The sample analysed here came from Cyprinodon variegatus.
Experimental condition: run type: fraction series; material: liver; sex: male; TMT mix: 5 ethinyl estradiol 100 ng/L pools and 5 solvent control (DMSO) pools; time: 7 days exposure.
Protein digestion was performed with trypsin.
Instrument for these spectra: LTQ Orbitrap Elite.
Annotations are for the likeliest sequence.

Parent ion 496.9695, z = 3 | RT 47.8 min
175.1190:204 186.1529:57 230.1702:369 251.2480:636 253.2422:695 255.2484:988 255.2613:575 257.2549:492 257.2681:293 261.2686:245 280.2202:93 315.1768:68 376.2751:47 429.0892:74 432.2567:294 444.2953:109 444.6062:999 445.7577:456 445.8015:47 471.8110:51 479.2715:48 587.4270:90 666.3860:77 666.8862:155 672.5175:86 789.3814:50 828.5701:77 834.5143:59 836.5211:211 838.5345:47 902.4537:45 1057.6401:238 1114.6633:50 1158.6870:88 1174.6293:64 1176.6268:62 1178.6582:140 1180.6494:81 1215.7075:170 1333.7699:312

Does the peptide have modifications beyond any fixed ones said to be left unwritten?
Yes. To be listed: a TMT 6/10/11-plex tag on the N-terminus and a TMT 6/10/11-plex tag on K1.

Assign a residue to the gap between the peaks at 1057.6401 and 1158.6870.
Spacing 101.0469 -> threonine (T), residue mass 101.0477.

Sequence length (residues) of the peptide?
Residue count: 9.

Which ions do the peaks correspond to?
cleaved tag (230.1702); y4+ (432.2567); b5+ (1057.6401); y1+ (175.1190); b7+ (1215.7075); b1+ (587.4270); b6+ (1158.6870); a2+ (672.5175); b3+ (828.5701); b4++ (471.8110); y7+ (789.3814)

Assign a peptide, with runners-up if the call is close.
[TMT6plex]-K[TMT6plex]IQNDTGVR (confident, 99%)

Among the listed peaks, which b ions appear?
b1, b3, b4, b5, b6 and b7.

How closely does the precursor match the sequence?
The error is +2.7 ppm relative to the theoretical m/z of 496.9681.